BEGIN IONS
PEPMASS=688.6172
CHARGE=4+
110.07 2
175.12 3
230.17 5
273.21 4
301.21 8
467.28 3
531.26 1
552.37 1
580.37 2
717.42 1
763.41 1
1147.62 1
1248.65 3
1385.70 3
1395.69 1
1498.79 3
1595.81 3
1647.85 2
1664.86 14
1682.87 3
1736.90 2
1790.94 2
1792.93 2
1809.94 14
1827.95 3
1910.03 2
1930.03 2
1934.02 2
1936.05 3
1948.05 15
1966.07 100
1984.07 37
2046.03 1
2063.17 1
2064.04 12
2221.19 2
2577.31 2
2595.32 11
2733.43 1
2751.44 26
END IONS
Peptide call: (+229.16)-ADDLGK(+229.16)GGNEESTK(+229.16)TGNAGSR
Reliability: weak
Ion assignments: {"175.12": "y1", "230.17": "tag ion", "273.21": "a1", "301.21": "b1", "531.26": "b3", "2221.19": "y18", "2751.44": "precursor"}

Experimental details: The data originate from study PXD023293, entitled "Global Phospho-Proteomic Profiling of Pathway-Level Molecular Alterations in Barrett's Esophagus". organism=Homo sapiens. The sample: material: esophageal biopsy; multiplexed: Barrett's esophagus, paired adjacent normal and non-Barrett's control biopsies. The digest was prepared with trypsin. The instrument in this experiment was Q Exactive HF-X. Charge deconvolution was applied to those fragments whose charge was readable.